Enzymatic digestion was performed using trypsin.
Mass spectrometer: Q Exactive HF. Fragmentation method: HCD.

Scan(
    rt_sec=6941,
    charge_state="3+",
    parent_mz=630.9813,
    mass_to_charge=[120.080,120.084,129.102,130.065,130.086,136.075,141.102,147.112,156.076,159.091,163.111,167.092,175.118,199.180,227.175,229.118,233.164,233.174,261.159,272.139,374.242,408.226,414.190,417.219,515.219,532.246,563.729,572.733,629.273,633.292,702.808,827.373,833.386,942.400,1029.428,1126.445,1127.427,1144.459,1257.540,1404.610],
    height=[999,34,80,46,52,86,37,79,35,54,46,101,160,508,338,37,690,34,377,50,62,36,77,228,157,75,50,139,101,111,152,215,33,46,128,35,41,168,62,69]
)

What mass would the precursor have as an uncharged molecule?
That works out to 1889.922 Da: (m/z − 1.00728) × 3.

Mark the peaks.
{"120.080": "imm(F)", "233.164": "int(LF-CO)", "199.180": "a2", "261.159": "int(LF)", "227.175": "b2", "417.219": "y3", "827.373": "y6", "1144.459": "y9", "175.118": "y1", "515.219": "y8^2", "702.808": "y11^2", "572.733": "y9^2", "1029.428": "y8", "633.292": "y5", "629.273": "y10^2", "414.190": "y6^2", "532.246": "y4", "1404.610": "y11", "374.242": "b3", "1257.540": "y10", "563.729": "y9-H2O^2", "942.400": "y7", "1127.427": "y9-NH3", "229.118": "int(ID)", "408.226": "int(FIF)", "1126.445": "y9-H2O"}

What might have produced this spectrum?
ILFIFIDSDH(cam)TDNQR (very likely)

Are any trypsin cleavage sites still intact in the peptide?
Count: 0.

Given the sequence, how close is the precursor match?
The calculated m/z comes out at 630.9830, for an error of -2.7 ppm.

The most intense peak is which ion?
At m/z 120.080: imm(F), corresponding to the immonium ion of phenylalanine.

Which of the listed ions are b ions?
b2 and b3.